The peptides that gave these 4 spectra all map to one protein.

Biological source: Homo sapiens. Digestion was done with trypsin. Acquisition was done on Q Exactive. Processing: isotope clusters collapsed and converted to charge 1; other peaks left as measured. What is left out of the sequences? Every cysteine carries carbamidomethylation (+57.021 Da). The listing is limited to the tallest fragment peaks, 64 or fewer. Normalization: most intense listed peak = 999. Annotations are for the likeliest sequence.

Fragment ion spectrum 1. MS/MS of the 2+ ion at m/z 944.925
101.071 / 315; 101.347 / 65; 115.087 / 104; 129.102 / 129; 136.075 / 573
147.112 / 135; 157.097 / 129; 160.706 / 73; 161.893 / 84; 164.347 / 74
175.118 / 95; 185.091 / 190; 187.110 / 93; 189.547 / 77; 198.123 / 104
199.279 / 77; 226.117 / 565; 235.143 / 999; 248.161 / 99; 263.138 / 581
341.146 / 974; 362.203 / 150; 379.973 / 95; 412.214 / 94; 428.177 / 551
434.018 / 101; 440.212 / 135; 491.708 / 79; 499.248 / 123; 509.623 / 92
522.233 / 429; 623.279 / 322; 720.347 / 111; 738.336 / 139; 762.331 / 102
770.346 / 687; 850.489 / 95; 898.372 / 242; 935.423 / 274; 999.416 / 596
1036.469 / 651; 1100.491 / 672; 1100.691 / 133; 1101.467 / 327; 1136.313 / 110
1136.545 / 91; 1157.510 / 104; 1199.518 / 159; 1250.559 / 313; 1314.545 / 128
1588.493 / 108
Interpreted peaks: y1 +K (147.112), y2 +T (248.161), y3 +N (362.203), y4 +C (522.233), y5 +T (623.279), y7 +M[Oxidation]Q (898.372), y8 +T (999.416), y10 +VT (1199.518), y11 +D (1314.545), y13++ +PQ (770.346), b2 +YV (263.138), y1-H2O (129.102), y8-CH4SO (935.423), y8-NH3++ (491.708), y9-CH4SO (1036.469), y11-CH4SO (1250.559), y13-CH4SO++ (738.336), a2 (235.143), int(SP-CO) (157.097), int(SP) (185.091), int(PQ-CO) (198.123), int(PQ) (226.117), int(PQD) (341.146), int(SPQD) (428.177), int(PQDV) (440.212), imm Q (101.071), imm Y (136.075)
Possible identities:
1. YVSPQDVTTM[Oxidation]QTCNTK	secure

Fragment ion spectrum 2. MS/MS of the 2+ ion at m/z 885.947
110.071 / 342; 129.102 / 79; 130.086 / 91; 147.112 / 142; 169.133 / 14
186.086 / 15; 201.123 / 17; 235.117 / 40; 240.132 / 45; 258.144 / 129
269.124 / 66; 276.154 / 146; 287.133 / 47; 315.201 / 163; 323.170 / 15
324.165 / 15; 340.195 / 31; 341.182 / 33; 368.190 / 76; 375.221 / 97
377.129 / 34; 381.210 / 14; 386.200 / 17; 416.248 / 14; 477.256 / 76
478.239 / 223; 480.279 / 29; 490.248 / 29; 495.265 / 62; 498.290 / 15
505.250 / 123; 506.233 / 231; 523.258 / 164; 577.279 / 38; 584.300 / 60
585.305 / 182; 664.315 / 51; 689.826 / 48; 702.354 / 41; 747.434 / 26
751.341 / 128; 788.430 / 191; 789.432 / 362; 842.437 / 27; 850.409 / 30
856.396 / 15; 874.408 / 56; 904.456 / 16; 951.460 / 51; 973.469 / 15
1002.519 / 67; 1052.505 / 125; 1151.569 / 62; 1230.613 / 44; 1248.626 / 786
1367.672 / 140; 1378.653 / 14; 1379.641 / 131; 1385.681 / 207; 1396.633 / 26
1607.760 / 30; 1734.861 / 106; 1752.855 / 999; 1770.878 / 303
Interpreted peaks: y1 +K (147.112), y2 +E (276.154), y3 +V (375.221), y4 +D (490.248), y5 +S (577.279), y6 +S (664.315), y7 +S (751.341), y8 +V (850.409), y9 +T (951.460), y10 +T (1052.505), y11 +V (1151.569), y12 +P (1248.626), y13 +H (1385.681), b2 +QG (186.086), b3 +T (287.133), b4 +V (386.200), b5 +H (523.258), y1-H2O (129.102), y1-NH3 (130.086), y2-H2O (258.144), y12-H2O (1230.613), y13-H2O (1367.672), b3-H2O (269.124), b4-H2O (368.190), b5-H2O (505.250), b5-NH3 (506.233), b7-NH3 (702.354), b14-H2O (1378.653), b14-NH3 (1379.641), b14-H2O++ (689.826), a5 (495.265), prec (1770.878), int(TV) (201.123), int(HP) (235.117), int(SSSD) (377.129), int(PVTTV) (498.290), imm H (110.071)
Possible identities:
1. QGTVHPVTTVSSSDVEK	secure

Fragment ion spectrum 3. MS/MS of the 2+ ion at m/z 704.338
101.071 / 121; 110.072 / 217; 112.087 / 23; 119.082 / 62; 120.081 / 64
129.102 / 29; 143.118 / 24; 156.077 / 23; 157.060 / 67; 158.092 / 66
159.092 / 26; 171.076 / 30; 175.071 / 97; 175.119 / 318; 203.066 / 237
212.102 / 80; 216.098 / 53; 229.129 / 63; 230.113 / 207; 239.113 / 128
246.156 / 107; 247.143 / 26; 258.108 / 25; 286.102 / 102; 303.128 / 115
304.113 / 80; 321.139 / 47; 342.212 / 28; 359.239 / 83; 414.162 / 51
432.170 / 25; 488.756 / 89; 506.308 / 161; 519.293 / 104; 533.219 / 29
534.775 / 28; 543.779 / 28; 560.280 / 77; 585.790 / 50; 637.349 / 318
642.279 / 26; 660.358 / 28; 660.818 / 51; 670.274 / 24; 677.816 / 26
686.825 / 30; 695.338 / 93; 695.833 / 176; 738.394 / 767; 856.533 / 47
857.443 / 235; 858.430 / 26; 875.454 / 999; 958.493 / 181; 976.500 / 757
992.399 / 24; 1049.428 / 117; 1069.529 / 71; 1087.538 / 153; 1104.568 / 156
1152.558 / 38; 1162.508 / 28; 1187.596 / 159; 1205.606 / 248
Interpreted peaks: y1 +R (175.119), y2 +A (246.156), y3 +L (359.239), y4 +F (506.308), y5 +M (637.349), y6 +T (738.394), y7 +H (875.454), y8 +T (976.500), y8++ (488.756), y9 +Q (1104.568), y10 +T (1205.606), y11++ +D (660.818), b2 +SD (203.066), b3 +T (304.113), b4 +Q (432.170), b5 +T (533.219), b6 +H (670.274), b9 +TMF (1049.428), b10 +L (1162.508), y1-NH3 (158.092), y2-NH3 (229.129), y3-NH3 (342.212), y7-H2O (857.443), y7-NH3 (858.430), y8-H2O (958.493), y9-NH3 (1087.538), y9-H2O++ (543.779), y10-H2O (1187.596), b3-H2O (286.102), b4-H2O (414.162), a2 (175.071), a6 (642.279), prec-H2O++ (695.338), int(TQ-H2O) (212.102), int(TQ) (230.113), int(TH) (239.113), imm Q (101.071), imm H (110.072), imm R-NH3 (112.087), imm F (120.081)
Possible identities:
1. SDTQTHTMFLAR	secure

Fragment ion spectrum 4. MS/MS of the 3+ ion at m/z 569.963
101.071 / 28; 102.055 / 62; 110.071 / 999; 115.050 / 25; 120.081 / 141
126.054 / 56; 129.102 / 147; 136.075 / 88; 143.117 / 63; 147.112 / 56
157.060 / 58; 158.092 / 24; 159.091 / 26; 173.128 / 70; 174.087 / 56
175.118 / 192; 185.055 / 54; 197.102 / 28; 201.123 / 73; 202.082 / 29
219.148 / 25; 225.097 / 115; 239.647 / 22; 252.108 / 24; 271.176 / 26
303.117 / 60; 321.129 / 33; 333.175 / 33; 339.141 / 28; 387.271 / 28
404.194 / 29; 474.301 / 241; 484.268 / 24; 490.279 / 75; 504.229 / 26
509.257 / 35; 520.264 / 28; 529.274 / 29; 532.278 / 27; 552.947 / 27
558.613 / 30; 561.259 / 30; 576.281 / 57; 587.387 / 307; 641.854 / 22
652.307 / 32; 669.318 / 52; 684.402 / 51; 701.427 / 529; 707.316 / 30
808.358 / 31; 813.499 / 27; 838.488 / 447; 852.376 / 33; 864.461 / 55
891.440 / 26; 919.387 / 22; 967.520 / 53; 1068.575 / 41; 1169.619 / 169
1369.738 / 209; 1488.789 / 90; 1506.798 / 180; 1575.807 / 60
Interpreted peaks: y1 +R (175.118), y3 +VL (387.271), y4 +S (474.301), y5 +L (587.387), y6 +N (701.427), y7 +H (838.488), y8 +E (967.520), y8++ (484.268), y9 +T (1068.575), y10 +T (1169.619), y11++ +L (641.854), y12 +S (1369.738), y13 +H (1506.798), b2 +NS (202.082), b3 +H (339.141), b9++ (504.229), y1-NH3 (158.092), y2-NH3 (271.176), y6-NH3 (684.402), y13-H2O (1488.789), y14-H2O (1575.807), b2-NH3 (185.055), b3-H2O (321.129), b8-H2O (852.376), b12-H2O++ (652.307), a2 (174.087), int(SL-CO) (173.128), int(SH-CO) (197.102), int(SL) (201.123), int(SH) (225.097), int(HN) (252.108), imm E (102.055), imm H (110.071)
Possible identities:
1. NSHSLTTEHNLSVLR	secure

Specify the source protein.
Protein mono-ADP-ribosyltransferase PARP12 (PARP12, Q9H0J9).

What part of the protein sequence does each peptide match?
NSHSLTTEHNLSVLR (114-128), QGTVHPVTTVSSSDVEK (394-410), YVSPQDVTTMQTCNTK (462-477), SDTQTHTMFLAR (610-621).

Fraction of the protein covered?
The covered part amounts to 60 of 701 residues (9%).